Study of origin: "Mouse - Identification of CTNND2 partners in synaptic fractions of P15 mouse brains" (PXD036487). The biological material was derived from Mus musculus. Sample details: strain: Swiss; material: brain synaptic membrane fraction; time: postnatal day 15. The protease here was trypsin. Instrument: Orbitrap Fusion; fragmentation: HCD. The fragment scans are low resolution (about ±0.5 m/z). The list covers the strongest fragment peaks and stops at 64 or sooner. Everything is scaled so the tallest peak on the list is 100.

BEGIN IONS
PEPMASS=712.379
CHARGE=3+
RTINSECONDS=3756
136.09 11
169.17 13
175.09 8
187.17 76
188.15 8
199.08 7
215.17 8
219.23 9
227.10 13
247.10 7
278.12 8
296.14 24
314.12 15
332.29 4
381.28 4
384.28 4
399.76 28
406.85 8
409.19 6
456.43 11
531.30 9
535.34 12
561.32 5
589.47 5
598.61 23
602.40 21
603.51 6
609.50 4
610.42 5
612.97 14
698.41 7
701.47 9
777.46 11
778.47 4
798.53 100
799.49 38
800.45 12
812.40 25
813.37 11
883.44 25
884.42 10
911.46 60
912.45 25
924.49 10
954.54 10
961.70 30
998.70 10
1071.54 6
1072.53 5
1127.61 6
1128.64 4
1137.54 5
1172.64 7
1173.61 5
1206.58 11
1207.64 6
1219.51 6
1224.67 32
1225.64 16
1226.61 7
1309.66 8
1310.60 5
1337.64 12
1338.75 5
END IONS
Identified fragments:
y1 175.09
y5 531.30
y6 602.40
y7 701.47
y8 798.53
y8^2 399.76
y10 998.70
y11 1127.61
b4 535.34
b5 698.41
b6 812.40
b6^2 406.85
b7 911.46
b9 1137.54
b11 1337.64
b2-NH3 227.10
b10-H2O 1206.58
a7 883.44
y9^2 or b7^2 456.43
b10^2 or y12^2 612.97
y12 or b10 1224.67
Imm-Y 136.09
y6 13C 603.51
y8 13C 799.49
b6 13C 813.37
b7 13C 912.45
y11 13C 1128.64
b10-H2O 13C 1207.64
b11 13C 1338.75
Interpretation: RSYQYNVPESLPVASVVAR, probability 99%
Modified residues: none; Theoretical neutral mass: 2134.1171 Da; Matched intensity: 58%; Observed mass: 2134.115 Da